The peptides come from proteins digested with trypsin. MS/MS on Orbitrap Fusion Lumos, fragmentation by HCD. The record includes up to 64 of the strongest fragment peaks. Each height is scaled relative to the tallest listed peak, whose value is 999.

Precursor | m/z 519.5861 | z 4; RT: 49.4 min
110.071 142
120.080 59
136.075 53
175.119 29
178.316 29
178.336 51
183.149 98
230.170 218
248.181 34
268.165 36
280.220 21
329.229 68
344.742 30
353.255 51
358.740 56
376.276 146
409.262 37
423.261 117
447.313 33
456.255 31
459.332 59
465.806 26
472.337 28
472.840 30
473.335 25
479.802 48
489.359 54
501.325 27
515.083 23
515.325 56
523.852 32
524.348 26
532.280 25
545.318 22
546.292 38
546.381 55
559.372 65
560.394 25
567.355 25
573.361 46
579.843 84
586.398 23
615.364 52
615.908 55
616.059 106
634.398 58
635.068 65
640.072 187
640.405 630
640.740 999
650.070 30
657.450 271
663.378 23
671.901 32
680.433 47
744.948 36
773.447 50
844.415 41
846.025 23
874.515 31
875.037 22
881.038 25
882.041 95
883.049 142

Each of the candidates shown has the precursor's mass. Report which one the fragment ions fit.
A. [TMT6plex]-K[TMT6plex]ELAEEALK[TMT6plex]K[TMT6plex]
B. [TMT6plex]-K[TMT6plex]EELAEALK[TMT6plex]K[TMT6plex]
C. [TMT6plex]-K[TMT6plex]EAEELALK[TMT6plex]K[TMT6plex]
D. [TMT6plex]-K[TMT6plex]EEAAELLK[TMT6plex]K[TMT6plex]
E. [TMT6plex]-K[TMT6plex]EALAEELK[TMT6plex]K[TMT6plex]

Candidate B. Match counts for b and y ions: 11 for A, 15 for B, 9 for C, 9 for D and 7 for E.

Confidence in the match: high, 99%
Identified fragments:
376.276 y1
459.332 y4^2
523.852 y5^2
559.372 y6^2
615.908 y7^2
680.433 y8^2
744.948 y9^2
358.740 b2^2
423.261 b3^2
479.802 b4^2
515.325 b5^2
579.843 b6^2
615.364 b7^2
671.901 b8^2
567.355 b9^3
515.083 precursor-H2O^4
230.170 tag ion